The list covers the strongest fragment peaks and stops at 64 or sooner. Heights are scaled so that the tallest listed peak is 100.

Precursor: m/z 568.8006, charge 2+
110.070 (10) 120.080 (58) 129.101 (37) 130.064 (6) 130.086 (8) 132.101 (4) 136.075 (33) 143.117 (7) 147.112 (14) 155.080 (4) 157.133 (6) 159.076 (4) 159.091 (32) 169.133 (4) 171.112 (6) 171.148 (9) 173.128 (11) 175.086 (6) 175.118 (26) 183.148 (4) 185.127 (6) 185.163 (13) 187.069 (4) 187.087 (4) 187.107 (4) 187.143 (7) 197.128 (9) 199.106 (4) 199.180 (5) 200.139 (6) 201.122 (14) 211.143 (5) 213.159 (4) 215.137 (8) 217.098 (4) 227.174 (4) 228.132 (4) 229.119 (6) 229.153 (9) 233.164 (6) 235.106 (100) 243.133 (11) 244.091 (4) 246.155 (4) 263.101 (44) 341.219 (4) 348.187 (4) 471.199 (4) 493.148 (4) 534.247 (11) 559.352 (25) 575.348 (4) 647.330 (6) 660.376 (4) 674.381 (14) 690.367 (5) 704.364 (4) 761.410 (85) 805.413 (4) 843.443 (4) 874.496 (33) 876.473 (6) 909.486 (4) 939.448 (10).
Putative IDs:
1. DFISDSILAR | near certain
Modifications: none; Intensity explained: 54%; Bond coverage: 6 of 9; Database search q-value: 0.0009; Measured neutral mass: 1135.587 Da
Peak labels: 235.106: a2, 761.410: y7, 120.080: imm F, 263.101: b2, 874.496: y8, 175.118: y1, 559.352: y5, 674.381: y6, 201.122: internal-IS, 173.128: internal-IS-CO, 157.133: internal-LA-CO, 185.127: internal-LA, 199.180: internal-IL-CO, 246.155: y2, 227.174: internal-IL, 348.187: a3

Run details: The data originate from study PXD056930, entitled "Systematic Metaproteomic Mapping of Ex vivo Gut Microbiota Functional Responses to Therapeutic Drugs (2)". The sample was digested using trypsin. Which instrument and fragmentation? Orbitrap Exploris 480 and HCD.